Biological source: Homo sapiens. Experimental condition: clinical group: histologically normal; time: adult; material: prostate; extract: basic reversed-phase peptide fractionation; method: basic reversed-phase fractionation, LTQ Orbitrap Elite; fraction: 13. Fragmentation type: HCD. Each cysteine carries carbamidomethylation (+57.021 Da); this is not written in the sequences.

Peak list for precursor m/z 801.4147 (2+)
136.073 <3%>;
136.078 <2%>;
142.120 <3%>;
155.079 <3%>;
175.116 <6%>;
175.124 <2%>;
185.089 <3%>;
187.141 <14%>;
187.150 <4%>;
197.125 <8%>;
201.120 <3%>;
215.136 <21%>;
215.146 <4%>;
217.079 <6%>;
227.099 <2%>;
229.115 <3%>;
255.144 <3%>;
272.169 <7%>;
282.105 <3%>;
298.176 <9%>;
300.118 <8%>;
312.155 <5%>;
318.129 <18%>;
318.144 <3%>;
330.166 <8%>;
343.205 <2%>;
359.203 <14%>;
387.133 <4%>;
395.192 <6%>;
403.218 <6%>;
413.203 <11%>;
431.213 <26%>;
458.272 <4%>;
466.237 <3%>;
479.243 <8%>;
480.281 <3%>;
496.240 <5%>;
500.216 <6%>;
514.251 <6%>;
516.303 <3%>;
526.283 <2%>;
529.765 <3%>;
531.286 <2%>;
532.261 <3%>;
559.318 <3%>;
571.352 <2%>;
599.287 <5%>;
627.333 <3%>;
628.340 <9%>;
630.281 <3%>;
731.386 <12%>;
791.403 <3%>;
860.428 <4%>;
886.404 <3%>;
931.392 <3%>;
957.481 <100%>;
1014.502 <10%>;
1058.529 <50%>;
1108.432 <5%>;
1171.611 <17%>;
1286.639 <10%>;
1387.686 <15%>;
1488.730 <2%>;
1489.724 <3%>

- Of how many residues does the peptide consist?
  Its length is 14 residues.

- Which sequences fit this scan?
  1. ITTDITPECLVSPR, 0.99

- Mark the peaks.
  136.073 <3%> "n/a";
136.078 <2%> "n/a";
142.120 <3%> "n/a";
155.079 <3%> "n/a";
175.116 <6%> "y1";
175.124 <2%> "n/a";
185.089 <3%> "n/a";
187.141 <14%> "a2";
187.150 <4%> "n/a";
197.125 <8%> "b2-H2O";
201.120 <3%> "n/a";
215.136 <21%> "b2";
215.146 <4%> "n/a";
217.079 <6%> "n/a";
227.099 <2%> "n/a";
229.115 <3%> "n/a";
255.144 <3%> "y2-NH3";
272.169 <7%> "y2";
282.105 <3%> "n/a";
298.176 <9%> "b3-H2O";
300.118 <8%> "internal-TTD-H2O";
312.155 <5%> "internal-TDI-H2O";
318.129 <18%> "internal-TTD";
318.144 <3%> "n/a";
330.166 <8%> "internal-TDI";
343.205 <2%> "n/a";
359.203 <14%> "y3";
387.133 <4%> "internal-PEC";
395.192 <6%> "n/a";
403.218 <6%> "a4";
413.203 <11%> "b4-H2O";
431.213 <26%> "b4";
458.272 <4%> "y4";
466.237 <3%> "n/a";
479.243 <8%> "y8^2+";
480.281 <3%> "n/a";
496.240 <5%> "n/a";
500.216 <6%> "internal-PECL";
514.251 <6%> "n/a";
516.303 <3%> "n/a";
526.283 <2%> "b5-H2O";
529.765 <3%> "y9^2+";
531.286 <2%> "n/a";
532.261 <3%> "n/a";
559.318 <3%> "n/a";
571.352 <2%> "y5";
599.287 <5%> "internal-PECLV";
627.333 <3%> "b6-H2O";
628.340 <9%> "n/a";
630.281 <3%> "n/a";
731.386 <12%> "y6";
791.403 <3%> "n/a";
860.428 <4%> "y7";
886.404 <3%> "n/a";
931.392 <3%> "n/a";
957.481 <100%> "y8";
1014.502 <10%> "n/a";
1058.529 <50%> "y9";
1108.432 <5%> "n/a";
1171.611 <17%> "y10";
1286.639 <10%> "y11";
1387.686 <15%> "y12";
1488.730 <2%> "y13";
1489.724 <3%> "y13 isotope"

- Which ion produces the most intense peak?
  m/z 957.481, ion y8, the last 8 residues (PECLVSPR), charge 1+.

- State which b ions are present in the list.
  b2 and b4.

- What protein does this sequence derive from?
  Fermitin family homolog 2 (FERMT2, Q96AC1), residues 512 to 525.

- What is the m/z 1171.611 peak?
  The signal at m/z 1171.611 is annotated y10: the last 10 residues (ITPECLVSPR), charge 1+.